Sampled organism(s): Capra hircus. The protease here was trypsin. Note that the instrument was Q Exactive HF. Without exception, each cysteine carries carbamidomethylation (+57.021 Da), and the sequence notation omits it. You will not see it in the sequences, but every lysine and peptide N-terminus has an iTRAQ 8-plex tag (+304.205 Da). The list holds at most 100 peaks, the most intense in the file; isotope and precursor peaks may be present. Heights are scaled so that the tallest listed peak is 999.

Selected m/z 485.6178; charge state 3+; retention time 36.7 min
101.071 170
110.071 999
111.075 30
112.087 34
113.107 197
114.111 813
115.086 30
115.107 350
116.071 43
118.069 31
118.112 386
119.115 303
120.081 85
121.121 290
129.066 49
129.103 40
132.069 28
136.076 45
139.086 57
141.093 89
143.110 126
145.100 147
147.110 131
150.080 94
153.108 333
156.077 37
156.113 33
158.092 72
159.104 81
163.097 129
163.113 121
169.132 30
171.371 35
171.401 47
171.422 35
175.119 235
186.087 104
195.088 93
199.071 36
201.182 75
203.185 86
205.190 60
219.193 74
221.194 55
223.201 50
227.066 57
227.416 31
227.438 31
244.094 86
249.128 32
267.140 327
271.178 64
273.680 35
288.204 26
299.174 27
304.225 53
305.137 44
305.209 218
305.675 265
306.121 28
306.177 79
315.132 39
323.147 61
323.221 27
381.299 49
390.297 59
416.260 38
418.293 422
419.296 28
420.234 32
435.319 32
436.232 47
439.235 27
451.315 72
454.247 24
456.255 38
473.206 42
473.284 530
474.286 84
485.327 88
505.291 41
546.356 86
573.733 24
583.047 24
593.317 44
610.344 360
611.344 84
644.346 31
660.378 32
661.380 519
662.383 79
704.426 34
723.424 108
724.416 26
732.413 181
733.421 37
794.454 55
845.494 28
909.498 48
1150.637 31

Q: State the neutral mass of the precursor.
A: Evaluating 3 × (m/z − 1.00728) gives 1453.832 Da.

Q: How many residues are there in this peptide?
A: 10 residues in total.

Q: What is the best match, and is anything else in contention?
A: IQDALHGQLR
P(correct): 0.99

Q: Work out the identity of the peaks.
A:
ion	m/z
immonium H	110.071
reporter ion	114.111
y4	473.284
b3	661.380
b1	418.293
reporter ion	118.112
y5	610.344
reporter ion	115.107
reporter ion	119.115
reporter ion	121.121
y5^2	305.675
y1	175.119
reporter ion	113.107
b4	732.413
immonium Q	101.071
y6	723.424
int. GQ	186.087
int. HG	195.088
b2	546.356
int. QD	244.094
y5 iso1	611.344
y4 iso1	474.286
b3 iso1	662.383
y5^2 iso1	306.177
y1-NH3	158.092
y2-NH3	271.178
int. HGQ	323.147
a1	390.297
y7	794.454
y8	909.498
int. LHGQ	436.232
y5-NH3	593.317
int. QDA	315.132
y4-NH3	456.255
y3	416.260
b4 iso1	733.421
a4	704.426
immonium R-NH3	112.087
b3-NH3	644.346
b8-NH3	1150.637
immonium H iso1	111.075
b1 iso1	419.296
b5	845.494
y2	288.204

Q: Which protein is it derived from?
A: PDZ and LIM domain protein 3 (PDLIM3, A0A8C2SDG7), residues 155 to 164.

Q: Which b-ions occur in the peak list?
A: b1, b2, b3, b4 and b5.

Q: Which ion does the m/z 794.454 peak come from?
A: The ion observed at m/z 794.454 is y7. It represents the last 7 residues (ALHGQLR), charge 1+.

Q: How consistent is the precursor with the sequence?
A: m/z (calc) = 485.6175; error = +0.5 ppm.